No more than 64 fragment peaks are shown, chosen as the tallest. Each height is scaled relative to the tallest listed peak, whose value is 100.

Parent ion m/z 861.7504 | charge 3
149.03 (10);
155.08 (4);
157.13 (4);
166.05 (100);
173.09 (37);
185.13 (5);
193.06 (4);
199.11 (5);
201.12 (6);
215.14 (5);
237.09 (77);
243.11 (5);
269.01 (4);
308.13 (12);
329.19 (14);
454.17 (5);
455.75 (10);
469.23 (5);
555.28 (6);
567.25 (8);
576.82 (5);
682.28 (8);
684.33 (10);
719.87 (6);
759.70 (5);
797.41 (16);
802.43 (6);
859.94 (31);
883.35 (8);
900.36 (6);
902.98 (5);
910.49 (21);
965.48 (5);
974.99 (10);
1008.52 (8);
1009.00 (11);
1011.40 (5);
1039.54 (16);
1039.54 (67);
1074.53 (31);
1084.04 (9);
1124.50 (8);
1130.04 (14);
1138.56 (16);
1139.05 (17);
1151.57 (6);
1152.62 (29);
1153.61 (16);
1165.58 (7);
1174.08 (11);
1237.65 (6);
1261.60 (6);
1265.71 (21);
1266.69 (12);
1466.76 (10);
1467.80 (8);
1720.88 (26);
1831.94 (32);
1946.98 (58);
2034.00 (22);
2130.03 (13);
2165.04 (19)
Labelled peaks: 155.08 b(2)-18; 166.05 y(1); 173.09 b(2); 237.09 y(2); 243.11 int NQ; 308.13 y(3); 329.19 b(3); 455.75 b(8)(2+); 469.23 int PEEL; 555.28 b(5); 576.82 b(10)(2+); 684.33 b(6); 797.41 b(7); 802.43 b(15)(2+); 859.94 b(16)(2+); 910.49 b(8); 965.48 b(18)-17(2+); 1008.52 b(19)-18(2+); 1009.00 b(19)-17(2+); 1039.54 b(9); 1074.53 b(20)(2+); 1130.04 b(21)-17(2+); 1138.56 b(21)(2+); 1152.62 b(10); 1165.58 b(22)-17(2+); 1174.08 b(22)(2+); 1265.71 b(11); 1466.76 b(14); 1831.94 b(17); 1946.98 b(18); 2034.00 b(19); 2130.03 b(20)-18
Plausible peptides:
* ATRPEELLELLGGSHDLDSNQAAM(ox) (very high)
Backbone bonds with an ion: 19 of 23 | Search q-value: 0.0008 | Specificity: one end was not made by the enzyme

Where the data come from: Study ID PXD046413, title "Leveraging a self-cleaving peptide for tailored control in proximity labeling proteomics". organism=Homo sapiens. Sample conditions: material: cells; extract: streptavidin pull-down of biotinylated proteins. Digestion of the proteins employed trypsin. The data come from Q Exactive HF. Charge deconvolution was applied to those fragments whose charge was readable.